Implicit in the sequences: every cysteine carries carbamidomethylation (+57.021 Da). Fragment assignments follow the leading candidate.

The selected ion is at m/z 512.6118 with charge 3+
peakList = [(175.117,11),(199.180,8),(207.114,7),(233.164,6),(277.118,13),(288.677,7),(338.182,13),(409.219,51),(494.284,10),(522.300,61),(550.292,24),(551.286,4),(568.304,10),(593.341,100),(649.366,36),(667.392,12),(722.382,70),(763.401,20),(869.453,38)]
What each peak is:
| m/z | ion |
|---|---|
| 175.12 | y1+ |
| 338.18 | y2+ |
| 409.22 | y3+ |
| 522.30 | y4+ |
| 593.34 | y5+ |
| 722.38 | y6+ |
| 869.45 | y7+ |
| 568.30 | b5+ |
| 550.29 | b5-H2O+ |
| 551.29 | b5-NH3+ |
| 649.37 | b6-H2O+ |
| 277.12 | internal-FE |
Best match: ENKPVVFEALAYR (0.99)
Formula: C71H110N18O20; Calculated mass: 1534.8144 Da; Precursor mass error: -0.5 ppm; Matched intensity: 86%; Cleavages seen: 8 of 12; Source protein: 2-oxoisovalerate dehydrogenase subunit alpha (Bckdha, Q9VHB8); Protein's organism: Drosophila melanogaster; Measured neutral mass: 1534.814 Da; Stretches of unproven order: E1-V5

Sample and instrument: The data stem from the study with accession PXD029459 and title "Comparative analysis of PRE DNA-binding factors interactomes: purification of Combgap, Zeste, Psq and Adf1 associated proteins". Organism(s): Drosophila melanogaster. Conditions of this sample: strain: S2 cells; material: nuclear extract; extract: immunoprecipitation eluate. Protease used: trypsin. Acquisition instrument: Orbitrap Fusion Lumos.